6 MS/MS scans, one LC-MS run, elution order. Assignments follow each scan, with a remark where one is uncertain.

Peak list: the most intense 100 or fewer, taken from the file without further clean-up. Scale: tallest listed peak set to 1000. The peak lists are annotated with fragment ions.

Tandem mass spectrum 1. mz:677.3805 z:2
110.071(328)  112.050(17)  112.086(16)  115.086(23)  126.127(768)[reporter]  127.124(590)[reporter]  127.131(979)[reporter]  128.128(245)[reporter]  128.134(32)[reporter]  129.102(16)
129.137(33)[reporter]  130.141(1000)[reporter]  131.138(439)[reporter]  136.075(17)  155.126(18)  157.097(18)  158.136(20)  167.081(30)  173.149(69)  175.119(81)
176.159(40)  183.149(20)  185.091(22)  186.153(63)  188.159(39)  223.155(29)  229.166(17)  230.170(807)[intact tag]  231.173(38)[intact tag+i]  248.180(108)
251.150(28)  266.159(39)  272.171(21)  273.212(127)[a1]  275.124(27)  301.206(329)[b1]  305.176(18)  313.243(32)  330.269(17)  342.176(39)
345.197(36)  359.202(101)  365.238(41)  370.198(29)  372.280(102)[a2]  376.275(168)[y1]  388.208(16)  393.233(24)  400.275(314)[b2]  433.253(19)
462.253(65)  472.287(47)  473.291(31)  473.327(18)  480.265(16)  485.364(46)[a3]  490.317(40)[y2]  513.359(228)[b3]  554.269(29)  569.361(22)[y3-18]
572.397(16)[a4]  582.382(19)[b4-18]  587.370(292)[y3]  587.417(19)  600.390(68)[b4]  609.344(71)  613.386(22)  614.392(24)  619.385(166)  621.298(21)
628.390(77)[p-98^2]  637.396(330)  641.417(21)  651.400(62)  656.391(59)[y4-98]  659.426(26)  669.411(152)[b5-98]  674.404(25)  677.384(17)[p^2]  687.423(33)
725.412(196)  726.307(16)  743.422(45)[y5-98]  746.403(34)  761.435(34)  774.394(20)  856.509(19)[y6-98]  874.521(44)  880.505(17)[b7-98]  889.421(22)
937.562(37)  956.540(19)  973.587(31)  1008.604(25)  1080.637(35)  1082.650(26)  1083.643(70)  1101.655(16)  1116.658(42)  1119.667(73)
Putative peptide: (tmt)-AVLSS(ph)PNK(tmt)
Confidence: high, 95%
PTMs: a TMT 6/10/11-plex tag on the N-terminus, phosphorylation on S5 and a TMT 6/10/11-plex tag on K8
Molecular formula: C51[13C]8H103N12[15N]2O19P
Bond coverage: 7 of 7
Cleavage: one end was not made by the enzyme

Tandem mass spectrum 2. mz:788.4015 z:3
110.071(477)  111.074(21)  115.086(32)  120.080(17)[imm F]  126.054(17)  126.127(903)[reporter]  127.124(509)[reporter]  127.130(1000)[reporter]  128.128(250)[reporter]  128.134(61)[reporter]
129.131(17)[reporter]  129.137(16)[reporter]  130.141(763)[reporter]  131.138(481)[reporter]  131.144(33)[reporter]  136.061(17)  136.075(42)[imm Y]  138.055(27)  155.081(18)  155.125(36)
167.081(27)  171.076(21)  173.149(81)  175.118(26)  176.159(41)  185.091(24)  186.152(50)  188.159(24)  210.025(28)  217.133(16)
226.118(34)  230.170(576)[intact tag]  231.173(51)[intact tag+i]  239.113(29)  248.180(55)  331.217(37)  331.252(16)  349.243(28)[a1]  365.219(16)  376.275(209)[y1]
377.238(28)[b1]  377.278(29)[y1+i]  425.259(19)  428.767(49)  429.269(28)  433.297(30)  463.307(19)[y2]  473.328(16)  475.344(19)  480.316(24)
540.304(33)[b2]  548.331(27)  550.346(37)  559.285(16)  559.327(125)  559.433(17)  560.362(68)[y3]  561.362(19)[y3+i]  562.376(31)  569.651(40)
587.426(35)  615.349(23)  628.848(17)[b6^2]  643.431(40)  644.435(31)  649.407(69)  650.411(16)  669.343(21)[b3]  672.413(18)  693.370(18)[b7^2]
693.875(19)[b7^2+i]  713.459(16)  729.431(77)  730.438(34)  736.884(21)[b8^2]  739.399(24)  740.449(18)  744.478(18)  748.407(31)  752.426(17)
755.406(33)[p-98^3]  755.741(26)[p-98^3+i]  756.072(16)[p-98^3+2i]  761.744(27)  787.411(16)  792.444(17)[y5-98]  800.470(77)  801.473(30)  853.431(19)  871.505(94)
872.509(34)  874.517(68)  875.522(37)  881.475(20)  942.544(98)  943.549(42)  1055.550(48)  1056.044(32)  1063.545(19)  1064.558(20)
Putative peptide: (tmt)-FYETK(tmt)EESYS(ph)PSK(tmt) isolated at M+1
Confidence: high, 85%
PTMs: a TMT 6/10/11-plex tag on the N-terminus, a TMT 6/10/11-plex tag on K5, phosphorylation on S10 and a TMT 6/10/11-plex tag on K13
Molecular formula: C96[13C]12H164N18[15N]3O35P
Bond coverage: 9 of 12

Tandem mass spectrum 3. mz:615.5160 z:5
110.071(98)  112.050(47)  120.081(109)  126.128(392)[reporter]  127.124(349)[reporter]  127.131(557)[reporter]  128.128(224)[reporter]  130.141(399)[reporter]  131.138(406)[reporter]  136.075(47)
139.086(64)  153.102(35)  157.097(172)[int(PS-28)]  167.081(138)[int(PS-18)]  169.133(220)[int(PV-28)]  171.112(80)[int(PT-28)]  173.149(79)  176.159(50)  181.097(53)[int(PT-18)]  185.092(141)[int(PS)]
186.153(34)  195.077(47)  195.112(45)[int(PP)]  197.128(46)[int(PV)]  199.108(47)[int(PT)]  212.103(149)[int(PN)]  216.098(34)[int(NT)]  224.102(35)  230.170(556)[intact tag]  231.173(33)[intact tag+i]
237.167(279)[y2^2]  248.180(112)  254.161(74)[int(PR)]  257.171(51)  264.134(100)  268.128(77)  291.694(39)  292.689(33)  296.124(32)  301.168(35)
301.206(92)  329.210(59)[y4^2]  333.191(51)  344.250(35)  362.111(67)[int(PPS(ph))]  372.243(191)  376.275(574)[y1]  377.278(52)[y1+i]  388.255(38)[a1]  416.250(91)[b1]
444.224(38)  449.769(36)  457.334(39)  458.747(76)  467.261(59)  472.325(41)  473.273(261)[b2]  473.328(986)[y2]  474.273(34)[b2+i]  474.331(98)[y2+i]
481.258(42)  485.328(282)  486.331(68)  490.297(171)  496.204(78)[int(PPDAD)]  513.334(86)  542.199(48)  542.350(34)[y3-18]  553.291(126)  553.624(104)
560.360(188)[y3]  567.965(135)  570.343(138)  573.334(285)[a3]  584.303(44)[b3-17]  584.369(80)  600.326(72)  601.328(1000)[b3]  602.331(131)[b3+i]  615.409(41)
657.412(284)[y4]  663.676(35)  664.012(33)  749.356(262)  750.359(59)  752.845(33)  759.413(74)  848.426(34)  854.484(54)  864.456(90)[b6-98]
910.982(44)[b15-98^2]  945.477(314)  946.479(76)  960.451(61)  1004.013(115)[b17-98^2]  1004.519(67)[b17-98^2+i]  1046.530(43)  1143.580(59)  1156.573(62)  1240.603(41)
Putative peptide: (tmt)-WGQPPS(ph)PTPVPRPPDADPNTPSPK(tmt)
Confidence: moderate, 80%
Not ruled out: (tmt)-WGQPPSPT(ph)PVPRPPDADPNTPSPK(tmt) (very low, 5%)
Positional isomers that this scan does not fully resolve.

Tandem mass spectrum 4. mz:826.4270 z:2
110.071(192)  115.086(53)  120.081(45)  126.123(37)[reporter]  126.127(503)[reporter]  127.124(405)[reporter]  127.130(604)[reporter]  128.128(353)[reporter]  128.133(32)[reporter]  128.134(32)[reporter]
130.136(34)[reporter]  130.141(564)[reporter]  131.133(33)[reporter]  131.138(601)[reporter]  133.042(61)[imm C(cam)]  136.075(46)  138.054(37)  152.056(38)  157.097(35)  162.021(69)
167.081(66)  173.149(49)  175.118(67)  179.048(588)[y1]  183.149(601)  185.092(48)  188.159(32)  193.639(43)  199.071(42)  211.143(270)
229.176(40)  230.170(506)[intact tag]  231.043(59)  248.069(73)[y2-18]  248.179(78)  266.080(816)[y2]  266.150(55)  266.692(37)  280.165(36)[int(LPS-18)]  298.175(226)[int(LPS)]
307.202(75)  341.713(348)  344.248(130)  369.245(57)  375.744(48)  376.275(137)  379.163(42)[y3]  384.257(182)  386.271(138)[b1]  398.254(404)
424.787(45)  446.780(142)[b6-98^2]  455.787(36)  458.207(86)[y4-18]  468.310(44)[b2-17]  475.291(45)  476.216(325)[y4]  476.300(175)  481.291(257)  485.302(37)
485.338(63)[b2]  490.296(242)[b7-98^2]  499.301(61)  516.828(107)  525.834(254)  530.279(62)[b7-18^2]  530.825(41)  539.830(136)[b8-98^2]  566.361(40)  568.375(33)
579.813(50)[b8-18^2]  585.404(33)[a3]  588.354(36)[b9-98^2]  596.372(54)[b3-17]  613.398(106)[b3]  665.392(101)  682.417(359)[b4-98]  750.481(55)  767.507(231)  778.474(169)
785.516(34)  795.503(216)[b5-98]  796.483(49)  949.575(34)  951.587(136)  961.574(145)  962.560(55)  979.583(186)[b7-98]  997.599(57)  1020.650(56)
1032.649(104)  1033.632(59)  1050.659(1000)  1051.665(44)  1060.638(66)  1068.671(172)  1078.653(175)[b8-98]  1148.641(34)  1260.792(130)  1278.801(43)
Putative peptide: (tmt)-RVQS(ph)LPSVPLSC(cam)
Confidence: very high, 99%
PTMs: a TMT 6/10/11-plex tag on the N-terminus, phosphorylation on S4 and carbamidomethylation on C12
Molecular formula: C65[13C]4H120N18[15N]O23PS
Bond coverage: 7 of 11
Cleavage: one end was not made by the enzyme

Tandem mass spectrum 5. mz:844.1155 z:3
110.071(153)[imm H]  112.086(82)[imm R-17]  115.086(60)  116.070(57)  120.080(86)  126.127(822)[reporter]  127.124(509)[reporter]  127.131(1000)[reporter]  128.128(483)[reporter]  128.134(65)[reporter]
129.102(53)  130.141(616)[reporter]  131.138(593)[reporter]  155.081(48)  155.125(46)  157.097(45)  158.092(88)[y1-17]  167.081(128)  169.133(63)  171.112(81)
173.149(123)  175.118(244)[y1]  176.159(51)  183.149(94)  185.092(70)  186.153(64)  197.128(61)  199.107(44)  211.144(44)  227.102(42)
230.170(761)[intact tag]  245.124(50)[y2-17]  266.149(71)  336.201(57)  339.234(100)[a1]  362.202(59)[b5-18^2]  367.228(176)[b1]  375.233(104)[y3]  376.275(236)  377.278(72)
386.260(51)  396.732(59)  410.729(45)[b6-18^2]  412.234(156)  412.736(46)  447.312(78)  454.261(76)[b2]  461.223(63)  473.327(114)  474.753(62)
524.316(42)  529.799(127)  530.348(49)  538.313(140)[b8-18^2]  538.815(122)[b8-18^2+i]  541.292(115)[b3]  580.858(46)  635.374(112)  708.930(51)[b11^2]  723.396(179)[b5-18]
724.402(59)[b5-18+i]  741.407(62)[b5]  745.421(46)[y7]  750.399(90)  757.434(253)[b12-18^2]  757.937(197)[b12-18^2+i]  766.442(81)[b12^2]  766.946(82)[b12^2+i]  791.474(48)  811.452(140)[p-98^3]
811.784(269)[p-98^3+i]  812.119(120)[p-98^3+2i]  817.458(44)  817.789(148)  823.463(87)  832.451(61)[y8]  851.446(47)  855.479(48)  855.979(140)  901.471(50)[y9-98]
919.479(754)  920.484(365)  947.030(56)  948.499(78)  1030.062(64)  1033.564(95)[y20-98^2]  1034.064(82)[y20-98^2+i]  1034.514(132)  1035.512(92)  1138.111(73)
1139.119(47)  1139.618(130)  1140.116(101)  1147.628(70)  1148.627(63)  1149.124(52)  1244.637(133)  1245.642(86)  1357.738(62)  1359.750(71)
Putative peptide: (tmt)-HSSISPVRLPLN(deam)S(ph)SLGAELSR
Confidence: moderate, 75%
Not ruled out: (tmt)-HSSIS(ph)PVRLPLNSSLGAELSR isolated at M+1 (very low, 10%)

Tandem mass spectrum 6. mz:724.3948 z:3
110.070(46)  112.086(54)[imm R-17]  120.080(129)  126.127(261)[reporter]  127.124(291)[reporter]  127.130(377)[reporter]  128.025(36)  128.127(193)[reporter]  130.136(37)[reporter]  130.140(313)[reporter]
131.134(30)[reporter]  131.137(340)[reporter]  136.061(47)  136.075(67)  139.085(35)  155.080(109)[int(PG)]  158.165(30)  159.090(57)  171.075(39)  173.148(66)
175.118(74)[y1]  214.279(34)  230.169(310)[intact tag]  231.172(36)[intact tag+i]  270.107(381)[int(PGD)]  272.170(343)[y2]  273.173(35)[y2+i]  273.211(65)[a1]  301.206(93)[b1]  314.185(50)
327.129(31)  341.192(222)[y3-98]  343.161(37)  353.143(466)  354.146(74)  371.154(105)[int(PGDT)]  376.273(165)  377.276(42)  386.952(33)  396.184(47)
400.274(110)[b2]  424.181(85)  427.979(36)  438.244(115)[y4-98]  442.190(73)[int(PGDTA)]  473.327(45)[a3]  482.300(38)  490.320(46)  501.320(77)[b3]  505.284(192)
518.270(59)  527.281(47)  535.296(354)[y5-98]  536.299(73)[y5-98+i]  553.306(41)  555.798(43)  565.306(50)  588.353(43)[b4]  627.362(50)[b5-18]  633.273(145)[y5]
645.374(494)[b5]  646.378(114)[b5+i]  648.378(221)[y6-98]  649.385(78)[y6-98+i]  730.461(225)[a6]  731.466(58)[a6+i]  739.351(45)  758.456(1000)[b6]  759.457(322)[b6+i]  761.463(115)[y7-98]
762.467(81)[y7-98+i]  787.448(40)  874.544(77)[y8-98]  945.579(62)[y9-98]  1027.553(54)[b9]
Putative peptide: (tmt)-AVTSGLPGDTALLLPPS(ph)PR
Confidence: very high, 99%
PTMs: a TMT 6/10/11-plex tag on the N-terminus and phosphorylation on S17
Molecular formula: C91[13C]4H161N23[15N]O31P
Bond coverage: 10 of 18

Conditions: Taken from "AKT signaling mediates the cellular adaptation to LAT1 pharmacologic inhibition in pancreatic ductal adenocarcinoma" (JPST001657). Species: Homo sapiens. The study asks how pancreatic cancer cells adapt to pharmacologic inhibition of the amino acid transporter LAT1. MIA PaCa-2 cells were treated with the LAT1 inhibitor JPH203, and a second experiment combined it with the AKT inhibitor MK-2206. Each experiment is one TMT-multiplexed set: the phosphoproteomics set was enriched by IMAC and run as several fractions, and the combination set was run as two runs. Enzymatic digestion was performed using trypsin. MS used: Q Exactive.